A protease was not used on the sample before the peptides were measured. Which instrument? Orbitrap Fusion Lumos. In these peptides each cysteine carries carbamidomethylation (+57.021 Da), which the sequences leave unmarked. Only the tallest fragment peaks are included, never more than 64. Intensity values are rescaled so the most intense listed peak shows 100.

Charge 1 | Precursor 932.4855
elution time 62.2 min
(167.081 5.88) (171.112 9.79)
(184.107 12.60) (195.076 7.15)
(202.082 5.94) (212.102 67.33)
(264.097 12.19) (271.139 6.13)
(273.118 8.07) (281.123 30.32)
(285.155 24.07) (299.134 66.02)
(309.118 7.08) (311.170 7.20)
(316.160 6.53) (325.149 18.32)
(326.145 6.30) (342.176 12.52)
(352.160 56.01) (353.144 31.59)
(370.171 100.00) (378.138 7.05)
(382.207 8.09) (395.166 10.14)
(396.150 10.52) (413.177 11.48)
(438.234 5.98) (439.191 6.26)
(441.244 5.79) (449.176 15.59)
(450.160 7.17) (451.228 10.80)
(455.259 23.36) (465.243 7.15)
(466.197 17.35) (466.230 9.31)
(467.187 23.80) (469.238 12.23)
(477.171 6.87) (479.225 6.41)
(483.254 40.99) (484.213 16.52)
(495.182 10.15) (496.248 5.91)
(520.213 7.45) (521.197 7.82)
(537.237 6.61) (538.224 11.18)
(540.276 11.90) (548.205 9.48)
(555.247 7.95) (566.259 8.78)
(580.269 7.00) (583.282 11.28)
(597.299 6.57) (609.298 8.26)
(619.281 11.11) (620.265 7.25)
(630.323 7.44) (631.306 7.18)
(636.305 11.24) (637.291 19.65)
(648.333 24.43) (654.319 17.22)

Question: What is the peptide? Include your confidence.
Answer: VANPNSAIF
Est. probability: 0.99

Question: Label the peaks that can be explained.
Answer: 648.33 (y6), 171.11 (b2), 285.16 (b3), 382.21 (b4), 496.25 (b5), 583.28 (b6), 654.32 (b7), 630.32 (y6-H2O), 631.31 (y6-NH3), 479.23 (b5-NH3), 566.26 (b6-NH3), 636.31 (b7-H2O), 637.29 (b7-NH3)